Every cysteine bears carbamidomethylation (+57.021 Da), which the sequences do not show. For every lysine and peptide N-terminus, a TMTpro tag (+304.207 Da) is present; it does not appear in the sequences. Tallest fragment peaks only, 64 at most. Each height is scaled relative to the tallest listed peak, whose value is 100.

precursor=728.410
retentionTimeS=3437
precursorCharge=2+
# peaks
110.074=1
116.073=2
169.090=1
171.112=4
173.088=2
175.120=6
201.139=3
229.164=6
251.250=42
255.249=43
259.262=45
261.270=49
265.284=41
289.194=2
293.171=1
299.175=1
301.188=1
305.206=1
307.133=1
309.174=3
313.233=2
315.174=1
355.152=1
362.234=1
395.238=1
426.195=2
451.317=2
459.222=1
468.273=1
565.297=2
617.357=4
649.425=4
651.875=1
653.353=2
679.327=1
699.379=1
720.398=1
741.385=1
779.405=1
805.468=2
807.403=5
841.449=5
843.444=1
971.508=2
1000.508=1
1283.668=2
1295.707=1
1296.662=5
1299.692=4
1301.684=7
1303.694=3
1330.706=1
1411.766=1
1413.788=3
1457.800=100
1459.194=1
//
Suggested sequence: MENQPTK (confidence 0.90)
Formula: C50[13C]14H108N12[15N]4O19S
Share of listed intensity explained: 4%
Bond coverage: 4 of 6
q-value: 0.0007
Measured neutral mass: 1454.805 Da
Fragment assignments: y1+ at 451.32 | b2+ at 565.30 | y3+ at 649.43 | b3+ at 679.33 | a4+ at 779.41 | b4+ at 807.40

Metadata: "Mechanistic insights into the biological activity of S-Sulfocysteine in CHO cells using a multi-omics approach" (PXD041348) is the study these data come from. Taxonomy: Cricetulus griseus. Proteins were digested with trypsin. Data were collected on timsTOF Pro.